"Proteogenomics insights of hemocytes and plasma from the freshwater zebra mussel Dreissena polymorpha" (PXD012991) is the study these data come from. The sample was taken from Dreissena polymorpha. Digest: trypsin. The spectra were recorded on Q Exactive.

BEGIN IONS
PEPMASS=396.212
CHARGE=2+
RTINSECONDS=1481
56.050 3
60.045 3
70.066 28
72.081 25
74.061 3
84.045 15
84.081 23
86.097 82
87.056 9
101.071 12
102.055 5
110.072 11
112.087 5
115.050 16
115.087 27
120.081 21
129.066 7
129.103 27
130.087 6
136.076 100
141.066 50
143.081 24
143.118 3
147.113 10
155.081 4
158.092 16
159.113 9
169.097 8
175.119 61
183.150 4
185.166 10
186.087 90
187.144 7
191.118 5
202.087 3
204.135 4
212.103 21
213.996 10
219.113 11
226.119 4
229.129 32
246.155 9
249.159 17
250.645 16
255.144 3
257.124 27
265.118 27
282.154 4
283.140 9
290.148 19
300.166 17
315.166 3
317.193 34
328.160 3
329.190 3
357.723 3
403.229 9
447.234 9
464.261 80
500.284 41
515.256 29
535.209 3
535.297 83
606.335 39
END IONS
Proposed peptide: GGAAAFAAR
Probability correct: 0.99
Formula: C34H54N12O10 | Explained intensity: 50% | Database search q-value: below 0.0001 | Source protein: Uncharacterized protein (DPMN_031324, A0A9D4RH80)
Ion assignments: a2 at 87.056, int(GA-CO) at 101.071, Imm-R-NH3 at 112.087, b2 at 115.050, int(AA-CO) at 115.087, Imm-F at 120.081, int(GA) at 129.066, int(AA) at 143.081, a3 at 158.092, y1 at 175.119, b3 at 186.087, int(AF-CO) at 191.118, int(AF) at 219.113, y2-NH3 at 229.129, y2 at 246.155, b4 at 257.124, int(AAF) at 290.148, y3-NH3 at 300.166, y3 at 317.193, b5 at 328.160, y4-NH3 at 447.234, y4 at 464.261, y5 at 535.297, y6 at 606.335